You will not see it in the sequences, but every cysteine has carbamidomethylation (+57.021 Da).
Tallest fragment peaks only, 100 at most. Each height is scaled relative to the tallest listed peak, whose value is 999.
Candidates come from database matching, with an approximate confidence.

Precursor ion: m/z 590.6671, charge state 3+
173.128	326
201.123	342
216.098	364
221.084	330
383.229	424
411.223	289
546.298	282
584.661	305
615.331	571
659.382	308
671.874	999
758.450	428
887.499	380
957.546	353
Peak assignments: 173.128 (internal SL-CO) | 201.123 (internal SL) | 216.098 (b2) | 411.223 (b4-NH3) | 584.661 (p-H2O³⁺) | 615.331 (y11²⁺) | 659.382 (y5) | 671.874 (y12²⁺) | 758.450 (y6) | 957.546 (y8)
Best match: QSLVLGSQAQVENLRK
Probability: 90%
Modifications: none | Molecular formula: C75H132N24O25 | Mass error: -0.0 ppm | Explained intensity: 75% | Backbone bonds with an ion: 6 of 15 | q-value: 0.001 | Observed mass: 1768.979 Da

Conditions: Conditions of this sample: material: biological traces on historical clothing; extract: SDS-PAGE single band, trypsin digest. The sample was digested using trypsin. Recorded on Orbitrap Astral.